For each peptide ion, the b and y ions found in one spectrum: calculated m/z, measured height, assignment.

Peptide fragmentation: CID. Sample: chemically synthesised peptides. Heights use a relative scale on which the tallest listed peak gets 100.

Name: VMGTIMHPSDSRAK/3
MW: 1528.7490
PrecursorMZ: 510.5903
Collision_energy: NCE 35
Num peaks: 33
147.113 1 y(1)
218.150 1 y(2)
231.116 7 b(2)
231.145 7 y(4)++
288.138 1 b(3)
332.175 1 y(6)++
374.251 1 y(3)
380.701 1 y(7)++
385.688 1 b(7)++
389.185 1 b(4)
434.214 1 b(8)++
449.230 1 y(8)++
461.283 1 y(4)
477.730 2 b(9)++
502.269 2 b(5)
535.244 1 b(10)++
571.293 4 y(10)++
576.310 1 y(5)
578.760 1 b(11)++
621.817 3 y(11)++
633.310 1 b(6)
650.327 100 y(12)++
656.810 1 b(12)++
663.342 1 y(6)
692.329 1 b(13)++
715.848 13 y(13)++
760.395 1 y(7)
770.369 1 b(7)
867.422 1 b(8)
897.454 1 y(8)
954.454 1 b(9)
1028.494 1 y(9)
1069.480 1 b(10)

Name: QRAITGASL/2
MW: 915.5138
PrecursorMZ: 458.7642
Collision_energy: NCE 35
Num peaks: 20
132.102 3 y(1)
219.134 65 y(2)
235.148 1 b(4)++
285.167 6 b(2)
290.171 3 y(3)
314.182 1 b(6)++
347.193 7 y(4)
349.701 12 b(7)++
356.204 2 b(3)
393.217 100 b(8)++
394.735 1 y(8)++
448.240 27 y(5)
469.288 35 b(4)
561.324 1 y(6)
570.336 20 b(5)
627.357 7 b(6)
632.361 5 y(7)
698.394 93 b(7)
785.426 23 b(8)
788.462 1 y(8)

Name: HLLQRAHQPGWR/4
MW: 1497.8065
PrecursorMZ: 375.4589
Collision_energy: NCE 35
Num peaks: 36
175.119 6 y(1)
181.103 2 y(2)++
240.482 1 b(6)+++
246.650 1 b(4)++
251.150 12 b(2)
258.140 45 y(4)++
284.481 1 y(7)+++
286.168 10 b(7)+++
322.169 2 y(5)++
324.701 4 b(5)++
328.854 100 b(8)+++
336.514 1 y(8)+++
360.219 3 b(6)++
361.198 15 y(2)
361.205 15 b(9)+++
364.234 8 b(3)
379.200 1 y(9)+++
380.212 1 b(10)+++
390.699 1 y(6)++
418.220 25 y(3)
426.217 2 y(7)++
428.749 78 b(7)++
454.590 15 y(11)+++
492.778 33 b(8)++
504.268 1 y(8)++
515.273 77 y(4)
541.304 1 b(9)++
568.297 1 y(9)++
569.815 1 b(10)++
624.839 1 y(10)++
643.331 1 y(5)
648.394 1 b(5)
662.855 1 b(11)++
681.381 1 y(11)++
719.431 2 b(6)
856.490 1 b(7)

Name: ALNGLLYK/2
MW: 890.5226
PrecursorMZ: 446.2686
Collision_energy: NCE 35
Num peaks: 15
147.113 2 y(1)
185.128 20 b(2)
299.171 3 b(3)
310.176 6 y(2)
354.208 3 y(6)++
356.193 1 b(4)
410.750 5 y(7)++
423.260 3 y(3)
469.277 1 b(5)
536.344 2 y(4)
582.361 3 b(6)
593.366 13 y(5)
707.409 100 y(6)
745.424 3 b(7)
820.493 1 y(7)

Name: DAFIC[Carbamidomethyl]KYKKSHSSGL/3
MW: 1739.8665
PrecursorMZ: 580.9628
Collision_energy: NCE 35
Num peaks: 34
187.071 4 b(2)
189.123 2 y(2)
276.155 1 y(3)
294.143 1 y(6)++
334.140 8 b(3)
358.190 1 y(7)++
363.187 2 y(4)
368.178 1 b(6)++
422.238 2 y(8)++
447.224 2 b(4)
500.246 4 y(5)
503.769 6 y(9)++
567.817 3 y(10)++
577.805 1 b(9)++
587.278 2 y(6)
607.254 1 b(5)
621.321 1 b(10)++
647.832 39 y(11)++
689.850 6 b(11)++
704.374 69 y(12)++
715.373 8 y(7)
733.366 9 b(12)++
735.349 1 b(6)
776.882 8 b(13)++
777.909 100 y(13)++
805.393 13 b(14)++
813.427 2 y(14)++
843.468 2 y(8)
898.413 1 b(7)
1006.532 1 y(9)
1026.508 1 b(8)
1134.627 1 y(10)
1154.603 1 b(9)
1294.657 1 y(11)

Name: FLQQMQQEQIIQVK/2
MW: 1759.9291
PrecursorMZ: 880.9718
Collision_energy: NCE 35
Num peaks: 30
246.181 1 y(2)
261.160 1 b(2)
374.240 59 y(3)
389.218 14 b(3)
429.258 1 y(7)++
487.324 77 y(4)
493.287 1 y(8)++
517.277 17 b(4)
557.317 3 y(9)++
600.408 43 y(5)
648.317 36 b(5)
686.866 8 y(11)++
728.466 41 y(6)
750.896 53 y(12)++
776.376 26 b(6)
807.438 4 y(13)++
857.509 46 y(7)
904.435 18 b(7)
985.568 53 y(8)
1033.477 23 b(8)
1113.626 82 y(9)
1161.536 31 b(9)
1244.667 57 y(10)
1274.620 72 b(10)
1372.725 42 y(11)
1387.704 100 b(11)
1500.784 3 y(12)
1515.762 22 b(12)
1613.868 1 y(13)
1614.831 22 b(13)

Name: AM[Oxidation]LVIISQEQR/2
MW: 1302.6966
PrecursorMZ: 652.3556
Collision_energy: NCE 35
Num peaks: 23
219.080 11 b(2)
303.178 17 y(2)
324.159 1 y(5)++
332.164 29 b(3)
380.701 1 y(6)++
431.232 38 b(4)
432.220 18 y(3)
437.243 1 y(7)++
486.777 2 y(8)++
543.319 5 y(9)++
544.316 56 b(5)
560.279 22 y(4)
616.837 6 y(10)++
647.311 42 y(5)
657.400 5 b(6)
744.432 13 b(7)
760.395 79 y(6)
872.491 10 b(8)
873.479 100 y(7)
972.547 28 y(8)
1001.534 9 b(9)
1085.631 25 y(9)
1129.592 12 b(10)

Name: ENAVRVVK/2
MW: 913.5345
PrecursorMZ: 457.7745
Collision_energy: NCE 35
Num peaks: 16
147.113 33 y(1)
244.093 23 b(2)
246.181 19 y(2)
251.179 67 y(4)++
315.130 9 b(3)
335.188 18 b(6)++
345.250 45 y(3)
393.253 54 y(7)++
414.198 25 b(4)
501.351 25 y(4)
570.299 7 b(5)
600.419 34 y(5)
669.368 29 b(6)
671.456 41 y(6)
768.436 100 b(7)
785.499 10 y(7)

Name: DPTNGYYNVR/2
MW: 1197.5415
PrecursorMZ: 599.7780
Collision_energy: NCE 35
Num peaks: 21
175.119 3 y(1)
213.087 7 b(2)
274.187 7 y(2)
314.135 16 b(3)
386.193 1 y(6)++
388.230 23 y(3)
428.178 18 b(4)
443.214 2 y(7)++
485.199 93 b(5)
493.738 24 y(8)++
542.265 37 y(9)++
551.294 68 y(4)
648.262 24 b(6)
714.357 33 y(5)
771.378 100 y(6)
811.326 9 b(7)
885.421 62 y(7)
925.369 5 b(8)
986.469 20 y(8)
1024.437 10 b(9)
1083.522 1 y(9)

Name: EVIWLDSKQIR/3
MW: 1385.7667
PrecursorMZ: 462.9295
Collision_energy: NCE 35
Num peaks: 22
144.605 1 y(2)++
175.119 1 y(1)
208.634 1 y(3)++
229.118 1 b(2)
272.682 1 y(4)++
288.203 1 y(2)
342.202 1 b(3)
416.262 2 y(3)
430.253 56 y(7)++
523.293 100 y(8)++
528.282 1 b(4)
544.357 1 y(4)
579.835 19 y(9)++
629.369 1 y(10)++
631.389 1 y(5)
641.366 1 b(5)
746.416 1 y(6)
756.393 1 b(6)
843.425 1 b(7)
859.500 1 y(7)
971.520 1 b(8)
1045.579 1 y(8)

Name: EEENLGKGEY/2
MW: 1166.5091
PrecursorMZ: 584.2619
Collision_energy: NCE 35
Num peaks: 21
182.081 23 y(1)
259.092 2 b(2)
311.124 1 y(2)
368.145 8 y(3)
388.135 1 b(3)
390.698 1 y(7)++
429.204 1 b(8)++
455.219 2 y(8)++
493.725 11 b(9)++
496.240 7 y(4)
502.178 3 b(4)
519.741 1 y(9)++
553.262 100 y(5)
615.262 11 b(5)
666.346 15 y(6)
672.284 1 b(6)
780.389 11 y(7)
800.378 7 b(7)
857.400 3 b(8)
909.431 11 y(8)
986.443 28 b(9)